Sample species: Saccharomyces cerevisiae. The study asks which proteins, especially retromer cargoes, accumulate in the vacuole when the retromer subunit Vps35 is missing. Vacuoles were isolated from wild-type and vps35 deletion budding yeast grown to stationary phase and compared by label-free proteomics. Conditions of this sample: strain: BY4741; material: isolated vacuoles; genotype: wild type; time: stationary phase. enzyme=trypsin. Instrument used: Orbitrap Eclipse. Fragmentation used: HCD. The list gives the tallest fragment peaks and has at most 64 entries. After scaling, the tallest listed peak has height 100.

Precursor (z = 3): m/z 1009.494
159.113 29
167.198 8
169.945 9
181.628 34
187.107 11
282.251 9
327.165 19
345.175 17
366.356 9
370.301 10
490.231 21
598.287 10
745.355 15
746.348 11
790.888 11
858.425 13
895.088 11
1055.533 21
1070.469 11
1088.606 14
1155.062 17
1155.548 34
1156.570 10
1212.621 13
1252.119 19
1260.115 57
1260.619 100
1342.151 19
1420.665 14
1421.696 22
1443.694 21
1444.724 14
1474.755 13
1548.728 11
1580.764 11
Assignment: SVGTYPIGLDWAWHGTENALLFSNSYK (0.90)
Modifications: none | Elemental formula: C141H200N34O41 | Monoisotopic mass: 3025.4610 Da | Backbone bonds with an ion: 10 of 26 | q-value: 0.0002 | Protein: V-type proton ATPase subunit a, vacuolar isoform (VPH1, P32563) | Species: Saccharomyces cerevisiae | Order taken from the database: S1-V2, G3-T4, P6-I7, G8-A12, G15-L20, S23-K27
Ion assignments:
159.113 29 a2
167.198 8 unassigned
169.945 9 unassigned
181.628 34 unassigned
187.107 11 b2
282.251 9 unassigned
327.165 19 b4-H2O
345.175 17 b4
366.356 9 unassigned
370.301 10 unassigned
490.231 21 b5-H2O
598.287 10 y5
745.355 15 y6
746.348 11 unassigned
790.888 11 y14²⁺
858.425 13 y7
895.088 11 unassigned
1055.533 21 unassigned
1070.469 11 unassigned
1088.606 14 unassigned
1155.062 17 y20²⁺
1155.548 34 unassigned
1156.570 10 unassigned
1212.621 13 unassigned
1252.119 19 unassigned
1260.115 57 y22²⁺
1260.619 100 b12
1342.151 19 unassigned
1420.665 14 y25²⁺
1421.696 22 unassigned
1443.694 21 y13
1444.724 14 unassigned
1474.755 13 unassigned
1548.728 11 unassigned
1580.764 11 y14